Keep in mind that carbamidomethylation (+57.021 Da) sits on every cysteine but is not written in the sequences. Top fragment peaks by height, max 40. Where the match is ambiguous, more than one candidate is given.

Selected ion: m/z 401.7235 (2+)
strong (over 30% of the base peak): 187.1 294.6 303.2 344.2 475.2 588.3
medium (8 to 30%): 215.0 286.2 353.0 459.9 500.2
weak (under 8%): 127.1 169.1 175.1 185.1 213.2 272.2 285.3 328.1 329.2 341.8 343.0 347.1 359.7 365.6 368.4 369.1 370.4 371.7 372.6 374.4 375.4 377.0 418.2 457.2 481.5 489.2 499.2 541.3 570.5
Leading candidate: DVLGDRK
Match probability: 99%
Runners-up: none
Chemical formula: C33H59N11O12
Calculated mass: 801.4345 Da
Explained intensity: 76%
Bonds covered: 5 of 6
Observed mass: 801.432 Da
Peak annotations: 475.2 is y4, 588.3 is y5, 187.1 is a2, 294.6 is y5++, 303.2 is y2, 344.2 is y6++, 215.0 is b2, 286.2 is y2-NH3, 500.2 is b5, 457.2 is y4-H2O, 418.2 is y3, 328.1 is b3

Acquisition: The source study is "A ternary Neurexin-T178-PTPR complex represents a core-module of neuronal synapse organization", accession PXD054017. Species listed for the study: Mus musculus and Rattus norvegicus. Sample conditions: material: brain membrane fraction; treatment: affinity purification with anti-NRX1A; method: Orbitrap Elite, CID top10. Digestion enzyme: trypsin. The data were collected using CID fragmentation. Expect fragment mass errors of up to 0.5 m/z.